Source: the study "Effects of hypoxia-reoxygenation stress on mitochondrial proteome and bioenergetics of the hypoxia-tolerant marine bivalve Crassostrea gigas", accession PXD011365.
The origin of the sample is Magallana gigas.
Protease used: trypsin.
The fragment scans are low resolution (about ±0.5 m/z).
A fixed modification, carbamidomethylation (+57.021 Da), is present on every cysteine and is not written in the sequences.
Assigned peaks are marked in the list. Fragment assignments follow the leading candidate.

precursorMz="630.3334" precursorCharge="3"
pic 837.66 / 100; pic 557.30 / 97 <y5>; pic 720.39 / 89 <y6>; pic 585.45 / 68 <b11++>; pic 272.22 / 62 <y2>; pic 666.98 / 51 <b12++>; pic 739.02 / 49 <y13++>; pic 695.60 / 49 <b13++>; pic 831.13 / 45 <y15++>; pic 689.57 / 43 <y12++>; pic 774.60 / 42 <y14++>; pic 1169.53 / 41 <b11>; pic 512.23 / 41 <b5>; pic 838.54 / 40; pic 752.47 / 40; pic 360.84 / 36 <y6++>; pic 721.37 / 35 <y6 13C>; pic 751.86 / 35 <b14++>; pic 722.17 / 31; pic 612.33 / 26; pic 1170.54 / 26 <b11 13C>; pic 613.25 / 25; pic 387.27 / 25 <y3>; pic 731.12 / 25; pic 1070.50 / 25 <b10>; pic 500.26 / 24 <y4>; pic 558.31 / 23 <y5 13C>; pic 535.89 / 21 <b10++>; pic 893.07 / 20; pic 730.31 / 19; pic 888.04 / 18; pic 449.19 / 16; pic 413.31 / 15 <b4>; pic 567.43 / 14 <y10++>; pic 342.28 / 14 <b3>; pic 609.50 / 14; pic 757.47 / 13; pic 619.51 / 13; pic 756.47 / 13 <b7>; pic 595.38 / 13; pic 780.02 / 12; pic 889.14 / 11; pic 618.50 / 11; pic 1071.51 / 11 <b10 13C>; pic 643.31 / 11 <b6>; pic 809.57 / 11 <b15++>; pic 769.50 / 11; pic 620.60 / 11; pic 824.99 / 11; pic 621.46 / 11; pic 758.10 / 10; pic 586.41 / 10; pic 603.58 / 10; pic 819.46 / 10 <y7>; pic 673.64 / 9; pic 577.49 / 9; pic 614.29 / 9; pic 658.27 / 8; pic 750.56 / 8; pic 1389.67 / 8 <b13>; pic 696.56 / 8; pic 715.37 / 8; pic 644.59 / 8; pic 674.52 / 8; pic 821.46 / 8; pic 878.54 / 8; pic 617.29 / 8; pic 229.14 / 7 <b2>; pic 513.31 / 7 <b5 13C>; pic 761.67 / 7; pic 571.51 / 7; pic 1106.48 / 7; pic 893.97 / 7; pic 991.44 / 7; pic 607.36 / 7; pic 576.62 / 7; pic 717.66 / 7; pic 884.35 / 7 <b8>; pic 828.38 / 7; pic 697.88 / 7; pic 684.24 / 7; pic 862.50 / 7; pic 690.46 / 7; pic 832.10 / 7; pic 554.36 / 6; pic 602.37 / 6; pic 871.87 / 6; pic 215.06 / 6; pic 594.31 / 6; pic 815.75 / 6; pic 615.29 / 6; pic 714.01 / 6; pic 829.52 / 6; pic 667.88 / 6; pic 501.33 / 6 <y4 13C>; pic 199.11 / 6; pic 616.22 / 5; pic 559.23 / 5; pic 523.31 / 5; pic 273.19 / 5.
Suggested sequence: DLLAVMIQDAVYGLDPR
Chance of being right: 0.99
Chemical formula: C84H137N21O26S
Precursor error: +1.0 ppm
Matched intensity: 57%
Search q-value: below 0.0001
Measured neutral mass: 1887.978 Da